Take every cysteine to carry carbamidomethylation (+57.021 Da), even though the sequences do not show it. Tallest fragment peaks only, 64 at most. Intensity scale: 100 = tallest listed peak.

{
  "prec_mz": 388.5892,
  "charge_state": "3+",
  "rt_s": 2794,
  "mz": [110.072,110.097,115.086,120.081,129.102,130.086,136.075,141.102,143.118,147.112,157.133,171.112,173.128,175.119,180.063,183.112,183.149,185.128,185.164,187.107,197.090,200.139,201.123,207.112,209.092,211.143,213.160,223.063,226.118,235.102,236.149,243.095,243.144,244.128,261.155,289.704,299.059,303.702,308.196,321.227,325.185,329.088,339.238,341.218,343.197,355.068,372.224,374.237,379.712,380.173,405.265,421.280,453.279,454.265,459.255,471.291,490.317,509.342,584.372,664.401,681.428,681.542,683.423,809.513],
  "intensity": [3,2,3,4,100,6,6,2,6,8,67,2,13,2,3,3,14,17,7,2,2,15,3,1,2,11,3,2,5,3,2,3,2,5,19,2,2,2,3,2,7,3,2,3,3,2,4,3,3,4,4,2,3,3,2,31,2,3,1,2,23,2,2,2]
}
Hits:
  ALVAKPLPINK	very strong, 99%
Modifications: none
Molecular formula: C55H98N14O13
Calculated mass: 1162.7438 Da
Precursor error: +1.7 ppm
Bond coverage: 8 of 10
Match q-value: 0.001
Source protein: Phenylalanine--tRNA ligase beta subunit (DASC09_018650, A0AAV5QHX1)
Protein positions: 371-381
Termini: one end was not made by the enzyme
Peaks accounted for: y1 at 147.112; y2 at 261.155; y3 at 374.237; y4 at 471.291; y4++ at 236.149; y5 at 584.372; y6 at 681.428; y6++ at 341.218; y7++ at 405.265; y9++ at 490.317; b2 at 185.128; y1-H2O at 129.102; y1-NH3 at 130.086; y2-H2O at 243.144; y2-NH3 at 244.128; y4-H2O at 453.279; y4-NH3 at 454.265; y6-NH3 at 664.401; a2 at 157.133; internal VA-CO at 143.118; internal VA at 171.112; internal PL-CO at 183.149; internal LV-CO at 185.164; internal AK at 200.139; internal PL at 211.143; internal LV at 213.160; internal PLP at 308.196; internal PIN at 325.185; internal KPL at 339.238; internal PLPI at 421.280

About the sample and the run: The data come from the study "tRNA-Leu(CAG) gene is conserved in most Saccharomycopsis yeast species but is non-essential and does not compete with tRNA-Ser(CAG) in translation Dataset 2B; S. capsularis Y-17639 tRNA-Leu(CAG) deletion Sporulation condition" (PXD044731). The specimen is from Saccharomycopsis capsularis. Recorded for this sample: strain: NRRL Y-17639; genotype: tRNA-Leu(CAG) deletion; material: cells; treatment: sporulation condition; medium: YM agar; time: 24 days at 25 °C. Enzymatic digestion was performed using trypsin. The instrument in this experiment was Q Exactive; ions were fragmented by HCD.